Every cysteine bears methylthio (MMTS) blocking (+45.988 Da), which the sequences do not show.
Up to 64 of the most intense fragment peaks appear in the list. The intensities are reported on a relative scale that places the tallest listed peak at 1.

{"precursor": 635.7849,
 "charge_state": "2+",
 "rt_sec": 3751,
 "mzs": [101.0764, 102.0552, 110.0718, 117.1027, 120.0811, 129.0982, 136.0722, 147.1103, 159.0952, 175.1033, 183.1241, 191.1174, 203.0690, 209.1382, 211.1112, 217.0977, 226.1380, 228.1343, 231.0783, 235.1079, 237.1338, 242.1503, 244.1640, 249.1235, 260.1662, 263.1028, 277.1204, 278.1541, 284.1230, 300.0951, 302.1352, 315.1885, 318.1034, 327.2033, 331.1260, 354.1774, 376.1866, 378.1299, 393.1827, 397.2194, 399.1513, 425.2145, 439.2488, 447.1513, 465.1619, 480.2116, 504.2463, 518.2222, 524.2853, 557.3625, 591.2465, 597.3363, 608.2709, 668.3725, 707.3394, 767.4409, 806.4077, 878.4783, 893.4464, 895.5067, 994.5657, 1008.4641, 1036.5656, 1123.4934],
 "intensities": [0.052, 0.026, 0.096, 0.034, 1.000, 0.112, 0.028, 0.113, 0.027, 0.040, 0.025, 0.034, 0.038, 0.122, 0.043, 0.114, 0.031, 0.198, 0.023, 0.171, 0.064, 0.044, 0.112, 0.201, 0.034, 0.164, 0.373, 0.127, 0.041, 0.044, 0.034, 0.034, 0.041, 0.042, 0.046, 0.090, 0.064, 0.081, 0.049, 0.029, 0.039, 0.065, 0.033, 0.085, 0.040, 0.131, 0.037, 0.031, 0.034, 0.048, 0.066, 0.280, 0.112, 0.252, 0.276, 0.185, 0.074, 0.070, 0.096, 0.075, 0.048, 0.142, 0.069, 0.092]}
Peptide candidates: {"FDDSVVQSDMK": 0.99}
Monoisotopic mass: 1269.5547 Da | Precursor mass error: +0.4 ppm | Protein match: Heat shock cognate 71 kDa protein (HSPA8, O73885) | Taxon: Gallus gallus | Observed mass: 1269.555 Da | Residues whose order the peaks leave open: none
Annotation: imm(F) at 120.0811, y(1)+ at 147.1103, int. VQ at 228.1343, a(2)+ at 235.1079, b(2)+ at 263.1028, y(2)+ at 278.1541, int. DSV-H2O at 284.1230, int. DSV at 302.1352, int. VVQ at 327.2033, int. QSD at 331.1260, y(6)++ at 354.1774, b(3)+ at 378.1299, y(3)+ at 393.1827, b(4)-H2O+ at 447.1513, b(4)+ at 465.1619, y(4)+ at 480.2116, y(5)-NH3+ at 591.2465, y(5)+ at 608.2709, y(6)+ at 707.3394, y(7)+ at 806.4077, y(8)+ at 893.4464, y(9)+ at 1008.4641, y(10)+ at 1123.4934

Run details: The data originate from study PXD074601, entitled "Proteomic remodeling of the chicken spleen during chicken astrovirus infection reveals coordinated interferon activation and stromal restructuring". Sample from Gallus gallus. Proteolytic enzyme: trypsin. Which instrument? Q Exactive.